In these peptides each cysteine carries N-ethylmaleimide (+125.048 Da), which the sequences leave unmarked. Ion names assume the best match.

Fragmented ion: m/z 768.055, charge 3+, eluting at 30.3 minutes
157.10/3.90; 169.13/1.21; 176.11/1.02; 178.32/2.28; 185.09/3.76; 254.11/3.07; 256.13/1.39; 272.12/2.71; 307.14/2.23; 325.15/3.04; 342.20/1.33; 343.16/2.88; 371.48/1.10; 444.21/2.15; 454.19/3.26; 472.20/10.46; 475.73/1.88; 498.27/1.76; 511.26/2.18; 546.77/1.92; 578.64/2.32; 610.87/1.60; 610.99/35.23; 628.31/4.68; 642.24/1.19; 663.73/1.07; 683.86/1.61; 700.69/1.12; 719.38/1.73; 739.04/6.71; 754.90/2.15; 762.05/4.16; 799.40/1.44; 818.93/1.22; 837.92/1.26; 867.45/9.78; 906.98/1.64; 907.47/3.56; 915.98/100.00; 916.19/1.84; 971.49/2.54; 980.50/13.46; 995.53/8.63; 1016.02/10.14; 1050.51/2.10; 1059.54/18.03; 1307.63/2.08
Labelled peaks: 342.20 is y6(2+); 683.86 is y13(2+); 719.38 is y14(2+) +A; 754.90 is y15(2+) +A; 818.93 is y16(2+) +Q; 867.45 is y17(2+) +P; 915.98 is y18(2+) +P; 980.50 is y19(2+) +E; 1016.02 is y20(2+) +A; 1059.54 is y21(2+) +S; 739.04 is y22(3+) +P; 185.09 is b2 +SP; 272.12 is b3 +S; 343.16 is b4 +A; 472.20 is b5 +E; 498.27 is y4-NH3; 906.98 is y18-H2O(2+); 907.47 is y18-NH3(2+); 971.49 is y19-H2O(2+); 1050.51 is y21-H2O(2+); 254.11 is b3-H2O; 325.15 is b4-H2O; 454.19 is b5-H2O; 157.10 is a2; 444.21 is a5; 762.05 is p-H2O(3+); 256.13 is int(PSA)
Top hit: SPSAEPPQAASQPVNGTPASPRR (90%)
Elemental formula: C96H156N32O34
Calculated mass: 2301.1462 Da
Cleavages seen: 11 of 22
Measured neutral mass: 2301.143 Da

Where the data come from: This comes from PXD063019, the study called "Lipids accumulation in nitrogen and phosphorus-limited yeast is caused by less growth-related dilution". The study's record names Yarrowia lipolytica and Rhodotorula toruloides. Sample conditions: strain: IFO0880; material: cells; method: label-free data-dependent acquisition, Orbitrap Fusion Lumos. The digestion used trypsin. The spectra were recorded with HCD fragmentation.